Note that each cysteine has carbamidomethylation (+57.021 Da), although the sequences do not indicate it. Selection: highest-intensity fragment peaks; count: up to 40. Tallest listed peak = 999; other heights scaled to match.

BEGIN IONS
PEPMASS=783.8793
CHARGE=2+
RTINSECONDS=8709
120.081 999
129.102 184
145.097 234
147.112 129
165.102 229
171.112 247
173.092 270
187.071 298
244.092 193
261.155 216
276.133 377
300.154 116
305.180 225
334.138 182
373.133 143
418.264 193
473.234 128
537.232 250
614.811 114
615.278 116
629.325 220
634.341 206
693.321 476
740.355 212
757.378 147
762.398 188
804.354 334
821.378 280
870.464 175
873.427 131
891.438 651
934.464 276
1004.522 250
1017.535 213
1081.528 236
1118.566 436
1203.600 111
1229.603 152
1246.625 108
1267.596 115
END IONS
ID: IGEGEFIQGVM[Oxidation]ENK
How sure: 0.99
Theoretical neutral mass: 1565.7396 Da
Error: +2.9 ppm
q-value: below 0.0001
Source protein: Recoverin a (rcvrna, Q4V8S2)
Protein positions: 167-180
Residues whose order the peaks leave open: I1-G2, G4-E5, G9-V10, M11-E12
What each peak is: 120.081 is Imm-F, 129.102 is y1-18, 147.112 is y1, 171.112 is b2, 244.092 is internal-GEG, 261.155 is y2, 300.154 is b3, 334.138 is internal-GEF, 373.133 is internal-GEGE, 473.234 is y4-64, 537.232 is y4, 615.278 is b6-18, 629.325 is y6-64, 693.321 is y6, 757.378 is y7-64, 804.354 is y7-17, 821.378 is y7, 870.464 is y8-64, 934.464 is y8, 1017.535 is y9-64, 1081.528 is y9, 1203.600 is y11-64, 1267.596 is y11
Likely interfering peptide: TAFQNIEQSELGTK (2+), giving 173.092 is b2, 305.180 is y3, 418.264 is y4, 634.341 is y6, 762.398 is y7, 891.438 is y8, 1004.522 is y9, 1118.566 is y10, 1246.625 is y11

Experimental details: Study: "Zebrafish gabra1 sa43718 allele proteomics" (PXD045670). Sample origin: Danio rerio. Sample conditions: material: whole brain homogenate. Digest: trypsin. Measurements were performed with Q Exactive as the instrument.